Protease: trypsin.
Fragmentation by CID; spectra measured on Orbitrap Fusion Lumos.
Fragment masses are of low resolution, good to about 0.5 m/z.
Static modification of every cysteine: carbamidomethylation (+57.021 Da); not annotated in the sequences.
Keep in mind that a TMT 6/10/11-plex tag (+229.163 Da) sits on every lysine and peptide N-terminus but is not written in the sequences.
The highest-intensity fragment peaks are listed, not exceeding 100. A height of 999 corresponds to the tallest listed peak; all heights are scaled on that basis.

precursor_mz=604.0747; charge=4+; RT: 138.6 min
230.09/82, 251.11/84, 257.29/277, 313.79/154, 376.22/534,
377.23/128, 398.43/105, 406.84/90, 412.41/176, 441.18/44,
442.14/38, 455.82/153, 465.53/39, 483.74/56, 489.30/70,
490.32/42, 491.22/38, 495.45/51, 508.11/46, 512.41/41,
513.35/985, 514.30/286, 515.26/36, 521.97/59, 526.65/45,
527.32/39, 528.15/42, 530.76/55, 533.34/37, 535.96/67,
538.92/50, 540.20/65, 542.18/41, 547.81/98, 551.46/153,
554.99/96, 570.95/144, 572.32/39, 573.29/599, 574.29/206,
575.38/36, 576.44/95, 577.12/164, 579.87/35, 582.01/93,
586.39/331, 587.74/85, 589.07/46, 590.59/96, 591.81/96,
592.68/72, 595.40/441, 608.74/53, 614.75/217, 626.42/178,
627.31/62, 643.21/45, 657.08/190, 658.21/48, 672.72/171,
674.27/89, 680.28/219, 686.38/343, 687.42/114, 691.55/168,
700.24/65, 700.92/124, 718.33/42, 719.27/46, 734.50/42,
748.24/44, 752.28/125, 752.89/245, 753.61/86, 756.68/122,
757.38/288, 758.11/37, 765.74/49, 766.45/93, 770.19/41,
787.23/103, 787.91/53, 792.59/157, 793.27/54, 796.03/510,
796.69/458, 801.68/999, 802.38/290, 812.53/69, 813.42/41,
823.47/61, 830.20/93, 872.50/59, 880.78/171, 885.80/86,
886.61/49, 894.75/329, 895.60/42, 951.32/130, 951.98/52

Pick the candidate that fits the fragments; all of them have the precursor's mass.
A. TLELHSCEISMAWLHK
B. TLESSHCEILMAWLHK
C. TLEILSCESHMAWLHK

Candidate A, TLELHSCEISMAWLHK.

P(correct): 99%
What each peak is: 801.68: b12(2+); 513.35: y2; 573.29: b3; 376.22: y1; 796.03: y11(2+); 686.38: b4; 894.75: b13(2+); 514.30: y2 isotope; 257.29: y2(2+); 574.29: b3 isotope; 657.08: b9(2+); 626.42: y3; 412.41: b5(2+); 313.79: y3(2+); 455.82: b6(2+); 551.46: y7(2+); 377.23: y1 isotope; 752.28: y10(2+); 687.42: b4 isotope; 406.84: y4(2+); 812.53: y4; 627.31: y3 isotope; 823.47: b5; 813.42: y4 isotope